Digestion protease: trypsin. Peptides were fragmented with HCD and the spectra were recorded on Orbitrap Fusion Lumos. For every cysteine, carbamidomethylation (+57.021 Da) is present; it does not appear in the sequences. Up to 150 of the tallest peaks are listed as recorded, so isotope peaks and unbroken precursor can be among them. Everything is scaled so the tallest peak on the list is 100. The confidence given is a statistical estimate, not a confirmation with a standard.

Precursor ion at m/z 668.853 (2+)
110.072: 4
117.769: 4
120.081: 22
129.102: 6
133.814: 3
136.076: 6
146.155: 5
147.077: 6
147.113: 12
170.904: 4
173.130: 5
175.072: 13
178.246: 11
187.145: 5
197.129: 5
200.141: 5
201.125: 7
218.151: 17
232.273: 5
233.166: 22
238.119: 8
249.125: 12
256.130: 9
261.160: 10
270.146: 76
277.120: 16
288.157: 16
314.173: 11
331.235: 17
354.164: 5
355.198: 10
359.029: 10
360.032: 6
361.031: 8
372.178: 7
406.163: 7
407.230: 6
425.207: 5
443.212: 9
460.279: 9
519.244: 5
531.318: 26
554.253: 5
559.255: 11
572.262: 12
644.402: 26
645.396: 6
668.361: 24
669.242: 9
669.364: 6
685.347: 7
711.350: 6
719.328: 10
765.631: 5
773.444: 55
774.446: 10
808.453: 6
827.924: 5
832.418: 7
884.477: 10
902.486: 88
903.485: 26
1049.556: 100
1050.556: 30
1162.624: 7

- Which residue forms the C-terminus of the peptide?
  K (lysine).

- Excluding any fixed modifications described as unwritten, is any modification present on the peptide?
  No, nothing to report.

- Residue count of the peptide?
  12 residues long.

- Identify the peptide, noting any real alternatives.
  #1 SSLFEELAEIAK (0.99)

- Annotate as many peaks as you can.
  imm F 120.081; y1-H2O 129.102; a2 147.077; y1 147.113; b2 175.072; y2-H2O 200.141; y2-NH3 201.125; y2 218.151; int LF-CO 233.166; int FE-CO 249.125; int LF 261.160; b3-H2O 270.146; int FE 277.120; b3 288.157; int ELA 314.173; y3 331.235; int EEL 372.178; int FEE 406.163; int EELA 443.212; y4 460.279; int LFEE 519.244; y5 531.318; y6 644.402; y7 773.444; y7 M+1 774.446; y8-H2O 884.477; y8 902.486; y8 M+1 903.485; y9 1049.556; y9 M+1 1050.556

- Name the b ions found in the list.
  b2 and b3.

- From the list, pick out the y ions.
  y1, y2, y3, y4, y5, y6, y7, y8 and y9.

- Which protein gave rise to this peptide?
  Probable methionine synthase (metr-1, Q09582), residues 4 to 15.